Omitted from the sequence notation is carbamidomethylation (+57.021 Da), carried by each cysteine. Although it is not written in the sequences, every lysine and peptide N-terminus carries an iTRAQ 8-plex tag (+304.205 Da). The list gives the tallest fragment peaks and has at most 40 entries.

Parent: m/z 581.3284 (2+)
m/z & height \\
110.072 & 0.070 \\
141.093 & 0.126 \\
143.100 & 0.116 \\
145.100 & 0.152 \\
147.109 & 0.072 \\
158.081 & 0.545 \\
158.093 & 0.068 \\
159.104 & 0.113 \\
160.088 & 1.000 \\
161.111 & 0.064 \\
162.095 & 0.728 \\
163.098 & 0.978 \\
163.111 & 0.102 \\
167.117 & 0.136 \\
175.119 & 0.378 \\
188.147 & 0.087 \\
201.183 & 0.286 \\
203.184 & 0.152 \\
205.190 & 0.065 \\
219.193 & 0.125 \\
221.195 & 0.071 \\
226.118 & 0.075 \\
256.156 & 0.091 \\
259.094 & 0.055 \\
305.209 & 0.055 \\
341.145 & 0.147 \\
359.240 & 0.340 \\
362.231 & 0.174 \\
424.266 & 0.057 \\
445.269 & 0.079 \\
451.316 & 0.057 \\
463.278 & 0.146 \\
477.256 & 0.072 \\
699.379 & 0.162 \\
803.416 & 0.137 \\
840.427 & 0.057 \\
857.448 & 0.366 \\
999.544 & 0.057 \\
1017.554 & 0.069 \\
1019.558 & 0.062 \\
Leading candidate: GTPQDLAR (confidence 95%)
Monoisotopic mass: 1160.6456 Da
Explained intensity: 19%
Bonds covered: 4 of 7
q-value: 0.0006
Protein: Talin-1 (TLN1, Q9Y490)
Observed mass: 1160.642 Da
Peaks accounted for:
- 158.093: y1-17
- 175.119: y1
- 359.240: y3
- 362.231: b1
- 445.269: b2-18
- 463.278: b2
- 699.379: y6
- 803.416: b5

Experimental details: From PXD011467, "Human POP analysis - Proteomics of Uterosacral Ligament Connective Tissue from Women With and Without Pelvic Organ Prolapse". The specimen is from Homo sapiens. Sample details: material: uterosacral ligament connective tissue. Enzyme used for proteolysis: trypsin. Instrument for these spectra: Q Exactive.